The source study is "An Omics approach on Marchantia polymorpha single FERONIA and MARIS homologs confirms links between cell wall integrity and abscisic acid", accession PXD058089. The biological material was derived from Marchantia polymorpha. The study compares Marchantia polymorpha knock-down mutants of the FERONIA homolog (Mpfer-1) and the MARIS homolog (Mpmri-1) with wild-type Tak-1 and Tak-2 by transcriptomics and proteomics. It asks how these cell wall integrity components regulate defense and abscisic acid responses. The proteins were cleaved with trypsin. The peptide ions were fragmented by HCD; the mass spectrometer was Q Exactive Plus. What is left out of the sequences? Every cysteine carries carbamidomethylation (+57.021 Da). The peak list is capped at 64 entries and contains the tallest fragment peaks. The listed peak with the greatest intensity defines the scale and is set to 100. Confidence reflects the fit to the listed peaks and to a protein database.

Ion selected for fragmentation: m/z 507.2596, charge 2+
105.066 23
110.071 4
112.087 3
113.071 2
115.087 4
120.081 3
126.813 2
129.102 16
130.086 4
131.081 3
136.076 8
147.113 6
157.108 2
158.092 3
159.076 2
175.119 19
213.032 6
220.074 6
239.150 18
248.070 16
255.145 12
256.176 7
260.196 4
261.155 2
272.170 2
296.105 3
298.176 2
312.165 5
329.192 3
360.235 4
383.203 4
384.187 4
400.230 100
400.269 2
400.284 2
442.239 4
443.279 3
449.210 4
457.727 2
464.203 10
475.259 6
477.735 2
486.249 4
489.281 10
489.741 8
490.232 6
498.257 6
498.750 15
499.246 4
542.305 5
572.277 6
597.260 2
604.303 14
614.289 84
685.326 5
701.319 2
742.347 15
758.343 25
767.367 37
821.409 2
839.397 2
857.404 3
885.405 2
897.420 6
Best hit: VRGEGDAGPR 0.99
Mods: none
Formula: C40H68N16O15
Monoisotopic mass: 1012.5050 Da
Precursor mass error: -0.4 ppm
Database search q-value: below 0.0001
Source protein: J domain-containing protein (AXG93_3825s1200, A0A176W839)
Order not shown by the fragments: G5-D6
Assignments:
105.066 23 ?
110.071 4 ?
112.087 3 R-17 immonium
113.071 2 ?
115.087 4 ?
120.081 3 ?
126.813 2 ?
129.102 16 ?
130.086 4 ?
131.081 3 ?
136.076 8 ?
147.113 6 ?
157.108 2 y1-18
158.092 3 y1-17
159.076 2 ?
175.119 19 y1
213.032 6 ?
220.074 6 ?
239.150 18 b2-17
248.070 16 ?
255.145 12 y2-17
256.176 7 b2
260.196 4 ?
261.155 2 ?
272.170 2 y2
296.105 3 ?
298.176 2 ?
312.165 5 y3-17
329.192 3 y3
360.235 4 ?
383.203 4 y4-17
384.187 4 ?
400.230 100 y4
400.269 2 ?
400.284 2 ?
442.239 4 b4
443.279 3 ?
449.210 4 y9-17^2
457.727 2 y9^2
464.203 10 ?
475.259 6 ?
477.735 2 ?
486.249 4 ?
489.281 10 ?
489.741 8 ?
490.232 6 ?
498.257 6 precursor-18^2
498.750 15 precursor-17^2
499.246 4 ?
542.305 5 ?
572.277 6 y6
597.260 2 b6-17
604.303 14 ?
614.289 84 b6
685.326 5 b7
701.319 2 y7
742.347 15 b8
758.343 25 y8
767.367 37 ?
821.409 2 ?
839.397 2 b9
857.404 3 ?
885.405 2 ?
897.420 6 y9-17
Probably co-isolated: SCYDEGKR (2+, m/z 507.72): 248.07 b2; 360.24 y3; 489.28 y4; 604.30 y5; 767.37 y6